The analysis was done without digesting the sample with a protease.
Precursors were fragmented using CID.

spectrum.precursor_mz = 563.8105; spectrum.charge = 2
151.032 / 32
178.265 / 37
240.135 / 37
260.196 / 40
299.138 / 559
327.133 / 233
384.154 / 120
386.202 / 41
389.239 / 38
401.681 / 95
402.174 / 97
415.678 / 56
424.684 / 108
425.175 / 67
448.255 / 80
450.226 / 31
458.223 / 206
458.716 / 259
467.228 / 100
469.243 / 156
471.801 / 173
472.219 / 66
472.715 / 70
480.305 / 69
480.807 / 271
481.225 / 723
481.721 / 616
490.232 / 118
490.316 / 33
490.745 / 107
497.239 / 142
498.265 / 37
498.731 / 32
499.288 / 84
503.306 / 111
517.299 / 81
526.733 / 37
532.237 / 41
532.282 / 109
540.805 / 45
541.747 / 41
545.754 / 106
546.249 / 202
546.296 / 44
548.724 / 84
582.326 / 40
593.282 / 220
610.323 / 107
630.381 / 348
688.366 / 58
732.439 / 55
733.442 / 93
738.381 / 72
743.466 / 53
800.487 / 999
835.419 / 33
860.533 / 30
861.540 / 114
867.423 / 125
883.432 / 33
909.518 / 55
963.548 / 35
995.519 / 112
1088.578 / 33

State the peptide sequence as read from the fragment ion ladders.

The precursor at m/z 563.8105 with charge 2+ has a neutral mass of 1125.606 Da.

The y ions, taken from the C-terminus, build up from water plus a proton (19.018):
y2 260.196: +241.178 = a gap consistent with K + L/I
y3 389.239: +129.043 = E
y4 517.299: +128.060 = Q
y5 630.381: +113.082 = L/I
y6 743.466: +113.085 = L/I
y7 800.487: +57.021 = G
y8 963.548: +163.061 = Y
From the last y ion to the intact peptide (MH+): 163.07 = Y

b series, N-terminal residue first, counted from a proton (1.007):
b2 327.133: +326.126 = perhaps Y + Y
b3 384.154: +57.021 = G
b4 497.239: +113.085 = L/I
b5 610.323: +113.084 = L/I
b6 738.381: +128.058 = Q
b7 867.423: +129.042 = E
b8 995.519: +128.096 = K
What remains between the final b ion and the whole peptide (MH+, less water)? 113.08 = L/I

The matching sequence is YYGILQEKI, which has a calculated mass of 1125.607 Da. The steps do not tell L from I, so the letters chosen there are not shown by the ladders.

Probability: 99%
Peak identities:
260.196 → y2
299.138 → a2
327.133 → b2
384.154 → b3
386.202 → internal-QEK
389.239 → y3
469.243 → a4
497.239 → b4
498.265 → b8²⁺
499.288 → y4-H2O
517.299 → y4
582.326 → a5
610.323 → b5
630.381 → y5
738.381 → b6
743.466 → y6
800.487 → y7
867.423 → b7
963.548 → y8
995.519 → b8